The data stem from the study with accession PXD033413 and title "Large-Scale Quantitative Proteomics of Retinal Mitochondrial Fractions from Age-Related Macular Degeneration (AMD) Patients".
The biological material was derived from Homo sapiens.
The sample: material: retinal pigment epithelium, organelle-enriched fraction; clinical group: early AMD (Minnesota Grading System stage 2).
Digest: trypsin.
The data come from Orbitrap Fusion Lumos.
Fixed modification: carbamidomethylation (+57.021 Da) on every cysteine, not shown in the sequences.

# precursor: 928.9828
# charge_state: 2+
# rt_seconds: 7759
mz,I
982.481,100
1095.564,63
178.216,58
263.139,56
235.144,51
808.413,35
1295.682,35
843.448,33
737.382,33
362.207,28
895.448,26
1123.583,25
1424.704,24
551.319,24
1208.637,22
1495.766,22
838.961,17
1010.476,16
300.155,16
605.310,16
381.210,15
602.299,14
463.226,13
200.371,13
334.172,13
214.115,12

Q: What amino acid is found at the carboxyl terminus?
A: Lysine (K)

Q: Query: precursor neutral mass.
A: (m/z − 1.00728) × 2 = 1855.951 Da.

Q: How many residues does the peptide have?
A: Peptide length = 18 residues.

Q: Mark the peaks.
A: a2 = 235.144; b2 = 263.139; VAE internal = 300.155; YVA internal = 334.172; b3 = 362.207; y3 = 381.210; y5 = 551.319; y7 = 737.382; y8 = 808.413; y9 = 895.448; y10 = 982.481; y11 = 1095.564; y12 = 1208.637; y13 = 1295.682; y14 = 1424.704; y15 = 1495.766

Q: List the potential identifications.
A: VYVAESLISSAGEGLFSK [99%]

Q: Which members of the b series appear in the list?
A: b2 and b3.